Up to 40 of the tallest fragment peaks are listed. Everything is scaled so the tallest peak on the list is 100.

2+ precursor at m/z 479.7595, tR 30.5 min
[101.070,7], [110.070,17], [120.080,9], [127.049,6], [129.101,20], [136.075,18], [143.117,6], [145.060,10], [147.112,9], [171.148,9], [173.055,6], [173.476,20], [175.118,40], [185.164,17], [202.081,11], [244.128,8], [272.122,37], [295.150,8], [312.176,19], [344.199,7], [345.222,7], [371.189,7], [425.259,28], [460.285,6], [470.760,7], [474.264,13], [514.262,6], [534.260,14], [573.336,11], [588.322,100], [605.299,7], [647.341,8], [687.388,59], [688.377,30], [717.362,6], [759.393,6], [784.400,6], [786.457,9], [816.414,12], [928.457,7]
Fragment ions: 175.118: y1; 312.176: y2; 425.259: y3; 588.322: y4; 687.388: y5; 344.199: y5++; 786.457: y6; 173.055: b2; 272.122: b3; 371.189: b4; 647.341: b6; 784.400: b7; 295.150: y2-NH3; 145.060: a2; 244.128: a3; 110.070: immonium H; 136.075: immonium Y
Suggested sequence: GDVVYIHR (confident, 99%)
Modifications: none
Monoisotopic mass: 957.5032 Da
Matched intensity: 61%
Bonds covered: 6 of 7
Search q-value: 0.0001
Residues whose order the peaks leave open: G1-D2

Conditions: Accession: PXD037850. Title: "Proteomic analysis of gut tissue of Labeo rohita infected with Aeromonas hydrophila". The sample comes from Labeo rohita. The sample: material: intestine tissue; treatment: vehicle (PBS injection); time: 48 hours post infection. Digested with trypsin. Spectra were acquired by HCD fragmentation; the instrument was Orbitrap Fusion.